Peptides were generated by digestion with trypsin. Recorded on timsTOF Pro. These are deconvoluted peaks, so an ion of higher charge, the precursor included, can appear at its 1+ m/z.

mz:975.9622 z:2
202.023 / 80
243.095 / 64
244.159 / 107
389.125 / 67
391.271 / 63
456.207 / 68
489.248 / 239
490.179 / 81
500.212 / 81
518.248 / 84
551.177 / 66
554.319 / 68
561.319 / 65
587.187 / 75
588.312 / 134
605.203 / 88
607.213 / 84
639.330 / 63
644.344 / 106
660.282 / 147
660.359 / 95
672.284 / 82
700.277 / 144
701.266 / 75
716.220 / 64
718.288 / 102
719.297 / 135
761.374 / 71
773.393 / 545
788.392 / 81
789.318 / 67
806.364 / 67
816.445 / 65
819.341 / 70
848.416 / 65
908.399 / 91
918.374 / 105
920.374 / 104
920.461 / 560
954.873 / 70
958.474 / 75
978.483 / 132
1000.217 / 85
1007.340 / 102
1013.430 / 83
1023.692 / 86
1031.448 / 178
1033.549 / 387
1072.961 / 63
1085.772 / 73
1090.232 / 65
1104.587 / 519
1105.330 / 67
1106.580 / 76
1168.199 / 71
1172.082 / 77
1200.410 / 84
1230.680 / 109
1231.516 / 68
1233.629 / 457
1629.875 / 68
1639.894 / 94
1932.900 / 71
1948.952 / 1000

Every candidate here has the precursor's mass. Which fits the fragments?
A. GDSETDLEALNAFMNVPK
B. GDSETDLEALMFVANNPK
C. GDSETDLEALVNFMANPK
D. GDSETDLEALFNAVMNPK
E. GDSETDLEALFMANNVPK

Answer: D

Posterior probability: 0.99
Peak labels:
b4: 389.125
y4: 489.248
b5: 490.179
b6-H2O: 587.187
y5: 588.312
b6: 605.203
b7-H2O: 700.277
b7: 718.288
y7: 773.393
b9: 918.374
y8: 920.461
b10-H2O: 1013.430
b10: 1031.448
y9: 1033.549
y10: 1104.587
y11: 1233.629